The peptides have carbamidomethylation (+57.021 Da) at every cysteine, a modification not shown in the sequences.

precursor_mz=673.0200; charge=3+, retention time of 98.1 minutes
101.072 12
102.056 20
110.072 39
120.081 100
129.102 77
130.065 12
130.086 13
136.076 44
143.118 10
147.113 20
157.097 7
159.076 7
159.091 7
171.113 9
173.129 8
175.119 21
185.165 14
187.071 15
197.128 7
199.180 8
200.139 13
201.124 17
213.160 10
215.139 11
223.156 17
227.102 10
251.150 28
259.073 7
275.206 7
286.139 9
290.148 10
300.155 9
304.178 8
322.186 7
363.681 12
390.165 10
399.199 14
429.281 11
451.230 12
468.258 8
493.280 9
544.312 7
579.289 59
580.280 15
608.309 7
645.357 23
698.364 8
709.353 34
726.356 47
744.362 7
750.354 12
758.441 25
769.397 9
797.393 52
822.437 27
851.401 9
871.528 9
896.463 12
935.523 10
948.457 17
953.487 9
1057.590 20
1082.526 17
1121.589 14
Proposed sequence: HLAEQFAVGEIITDM[+15.9949]AKK
Reliability: 0.99
Mods: oxidation on M15 | Precursor mass error: +1.6 ppm | Explained intensity: 79% | Bonds covered: 15 of 17 | Protein match: Serine/threonine-protein kinase VRK1 (VRK1, Q99986) | Protein positions: 18-35 | Protein's organism: Homo sapiens | Precursor neutral mass: 2016.038 Da | Order not fixed by the main ion series: H1-L2, M15-A16
Annotation: imm(Q) 101.072, imm(E) 102.056, imm(H) 110.072, imm(F) 120.081, y1-H2O 129.102, y1-NH3 130.086, int(AV-CO) 143.118, y1 147.113, int(VG) 157.097, int(GE-CO) 159.076, int(AV) 171.113, int(GE) 187.071, int(IT-H2O) 197.128, int(AK) 200.139, int(IT) 215.139, a2 223.156, b2 251.150, y2 275.206, int(VGE) 286.139, b5^2 290.148, int(GEI) 300.155, b3-H2O 304.178, b3 322.186, b6^2 363.681, b7^2 399.199, y4-CH4SO 429.281, b4 451.230, y4 493.280, y5-CH4SO 544.312, b5 579.289, y5 608.309, y6-CH4SO 645.357, a6 698.364, y6 709.353, b6 726.356, y7-CH4SO 758.441, a7 769.397, b7 797.393, y7 822.437, y8-CH4SO 871.528, b8 896.463, y8 935.523, b9 953.487, y10-CH4SO 1057.590, b10 1082.526, y10 1121.589

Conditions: Sample from Homo sapiens. Enzyme: trypsin. Fragmentation by HCD.